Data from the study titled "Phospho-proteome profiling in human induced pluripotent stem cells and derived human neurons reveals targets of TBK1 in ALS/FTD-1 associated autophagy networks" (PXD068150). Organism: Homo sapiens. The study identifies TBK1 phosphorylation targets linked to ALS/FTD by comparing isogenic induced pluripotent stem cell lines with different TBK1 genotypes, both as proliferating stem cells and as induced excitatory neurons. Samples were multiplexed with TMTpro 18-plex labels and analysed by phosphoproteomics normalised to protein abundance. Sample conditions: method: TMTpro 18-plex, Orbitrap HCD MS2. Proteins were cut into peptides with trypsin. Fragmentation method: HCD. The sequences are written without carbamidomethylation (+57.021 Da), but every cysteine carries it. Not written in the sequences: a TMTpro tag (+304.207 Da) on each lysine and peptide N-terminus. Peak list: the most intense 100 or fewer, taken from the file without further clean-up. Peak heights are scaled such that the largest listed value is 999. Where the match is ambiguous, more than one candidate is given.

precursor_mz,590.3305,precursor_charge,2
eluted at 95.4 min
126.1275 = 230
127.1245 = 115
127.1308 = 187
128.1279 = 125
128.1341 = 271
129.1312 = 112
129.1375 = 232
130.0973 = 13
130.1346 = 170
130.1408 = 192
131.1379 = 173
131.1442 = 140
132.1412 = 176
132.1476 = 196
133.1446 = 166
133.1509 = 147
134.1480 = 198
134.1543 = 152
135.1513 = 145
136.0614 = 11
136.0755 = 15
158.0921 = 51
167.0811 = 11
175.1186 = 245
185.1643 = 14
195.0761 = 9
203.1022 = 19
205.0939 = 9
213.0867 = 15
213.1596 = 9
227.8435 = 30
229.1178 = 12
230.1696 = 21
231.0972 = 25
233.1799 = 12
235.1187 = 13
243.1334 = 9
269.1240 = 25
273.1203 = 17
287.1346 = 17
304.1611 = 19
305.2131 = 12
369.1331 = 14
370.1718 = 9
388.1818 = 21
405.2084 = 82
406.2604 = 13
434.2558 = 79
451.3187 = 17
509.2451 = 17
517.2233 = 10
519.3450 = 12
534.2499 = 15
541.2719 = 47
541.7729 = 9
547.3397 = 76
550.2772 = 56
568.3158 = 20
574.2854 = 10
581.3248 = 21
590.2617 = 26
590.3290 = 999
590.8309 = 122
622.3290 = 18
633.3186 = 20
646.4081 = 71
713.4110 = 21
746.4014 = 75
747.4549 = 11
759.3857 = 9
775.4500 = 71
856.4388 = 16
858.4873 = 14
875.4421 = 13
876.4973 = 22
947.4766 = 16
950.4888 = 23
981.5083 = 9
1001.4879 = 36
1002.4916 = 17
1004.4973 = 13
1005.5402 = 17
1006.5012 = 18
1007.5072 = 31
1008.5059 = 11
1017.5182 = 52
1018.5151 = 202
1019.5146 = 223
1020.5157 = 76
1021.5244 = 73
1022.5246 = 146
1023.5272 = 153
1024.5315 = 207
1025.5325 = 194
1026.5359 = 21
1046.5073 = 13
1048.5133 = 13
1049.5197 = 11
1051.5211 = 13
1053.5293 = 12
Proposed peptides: {"EIVETER": "uncertain", "ELVETER": "outside chance"}
These differ only by I and L, which have the same mass.
Precursor neutral mass: 1178.646 Da
Peak assignments (top candidate):
y1: 175.12
y2: 304.16
y3: 405.21
y4: 534.25
y5: 633.32
y6: 746.40
b1: 434.26
b2: 547.34
b3: 646.41
b4: 775.45
b5: 876.50
b6: 1005.54
y1-NH3: 158.09
y2-NH3: 287.13
y3-NH3: 388.18
y4-NH3: 517.22
b5-H2O: 858.49
a1: 406.26
a2: 519.35
a4: 747.45
parent-H2O²⁺: 581.32
parent²⁺: 590.33
whole tag: 305.21
tag reporter: 126.13
tag reporter: 127.12
tag reporter: 127.13
tag reporter: 128.13
tag reporter: 128.13
tag reporter: 129.13
tag reporter: 129.14
tag reporter: 130.13
tag reporter: 130.14
tag reporter: 131.14
tag reporter: 131.14
tag reporter: 132.14
tag reporter: 132.15
tag reporter: 133.14
tag reporter: 133.15
tag reporter: 134.15
tag reporter: 134.15
tag reporter: 135.15
parent²⁺ 13C: 590.83